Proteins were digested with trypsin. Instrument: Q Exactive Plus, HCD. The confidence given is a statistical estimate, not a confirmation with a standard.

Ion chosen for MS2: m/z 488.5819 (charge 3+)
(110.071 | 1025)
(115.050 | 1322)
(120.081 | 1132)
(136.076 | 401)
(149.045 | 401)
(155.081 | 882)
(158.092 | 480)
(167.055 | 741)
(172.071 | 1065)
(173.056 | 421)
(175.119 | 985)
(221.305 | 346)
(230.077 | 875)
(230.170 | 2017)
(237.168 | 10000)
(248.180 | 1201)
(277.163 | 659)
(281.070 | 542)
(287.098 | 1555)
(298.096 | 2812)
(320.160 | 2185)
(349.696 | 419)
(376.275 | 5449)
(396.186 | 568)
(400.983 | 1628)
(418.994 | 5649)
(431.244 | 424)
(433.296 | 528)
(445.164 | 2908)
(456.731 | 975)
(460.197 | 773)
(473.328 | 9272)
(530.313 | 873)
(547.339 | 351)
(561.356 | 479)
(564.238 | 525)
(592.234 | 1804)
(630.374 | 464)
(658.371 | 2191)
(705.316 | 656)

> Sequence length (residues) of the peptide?
Residue count: 11.

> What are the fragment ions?
ion	m/z
y_1	376.275
y_2	473.328
y_2²⁺	237.168
b_2	298.096
b_3	445.164
b_4	592.234
b_5	705.316
a_4	564.238
GG internal	115.050
GGG internal	172.071
GD internal	173.056
GGD internal	230.077
GGGD internal	287.098
immonium H	110.071
immonium F	120.081
intact tag	230.170

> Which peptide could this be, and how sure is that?
1. C[Carbamidomethyl]HFFIGGGDPK[TMT6plex] (confidence 0.99)